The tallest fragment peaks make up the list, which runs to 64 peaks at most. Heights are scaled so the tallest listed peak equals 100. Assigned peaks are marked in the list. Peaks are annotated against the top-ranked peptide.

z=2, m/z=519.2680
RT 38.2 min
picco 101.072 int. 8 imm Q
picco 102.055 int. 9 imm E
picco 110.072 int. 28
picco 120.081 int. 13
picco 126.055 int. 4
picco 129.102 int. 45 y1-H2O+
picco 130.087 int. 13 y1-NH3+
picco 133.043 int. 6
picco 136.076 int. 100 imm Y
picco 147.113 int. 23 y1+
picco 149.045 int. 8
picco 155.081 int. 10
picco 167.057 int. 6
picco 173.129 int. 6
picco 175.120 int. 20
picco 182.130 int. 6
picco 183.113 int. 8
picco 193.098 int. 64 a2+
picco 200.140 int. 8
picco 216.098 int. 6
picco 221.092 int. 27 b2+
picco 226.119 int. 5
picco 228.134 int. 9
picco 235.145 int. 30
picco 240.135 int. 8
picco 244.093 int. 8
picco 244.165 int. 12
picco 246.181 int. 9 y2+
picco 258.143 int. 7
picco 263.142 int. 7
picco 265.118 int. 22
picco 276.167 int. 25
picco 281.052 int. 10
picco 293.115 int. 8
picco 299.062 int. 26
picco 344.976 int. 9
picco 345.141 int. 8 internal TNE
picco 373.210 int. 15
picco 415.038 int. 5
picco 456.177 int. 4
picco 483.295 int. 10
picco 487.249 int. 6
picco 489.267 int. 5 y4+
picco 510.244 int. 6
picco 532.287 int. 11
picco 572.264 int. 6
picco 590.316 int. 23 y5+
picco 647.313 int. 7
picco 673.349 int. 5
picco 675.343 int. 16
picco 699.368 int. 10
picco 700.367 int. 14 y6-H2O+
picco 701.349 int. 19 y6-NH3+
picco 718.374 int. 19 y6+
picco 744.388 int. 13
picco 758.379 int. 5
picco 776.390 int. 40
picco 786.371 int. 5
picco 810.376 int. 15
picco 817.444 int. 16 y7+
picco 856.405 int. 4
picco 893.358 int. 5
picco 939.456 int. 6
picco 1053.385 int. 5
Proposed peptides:
  GYVQTNEVK	confident
PTMs: none
Calculated monoisotopic mass: 1036.5189 Da
Backbone bonds with an ion: 6 of 8
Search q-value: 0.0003
Protein: EF-hand domain-containing protein (DPMN_023014, A0A9D4LK98)
Order not fixed by the main ion series: G1-Y2, N6-E7

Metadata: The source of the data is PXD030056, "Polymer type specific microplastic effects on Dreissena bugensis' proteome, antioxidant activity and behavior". Taxonomy: Dreissena rostriformis bugensis. Quagga mussels (Dreissena bugensis) were exposed for nine days to microplastic particles of polyamide, polyethylene terephthalate, polystyrene or polylactic acid, or to ground mussel shell as a natural particle control. Behaviour, antioxidant enzyme activity and the digestive gland proteome were compared between exposure groups. The sample: material: digestive gland. Proteins were subjected to digestion with trypsin. The mass spectrometer used for acquisition was Q Exactive HF-X.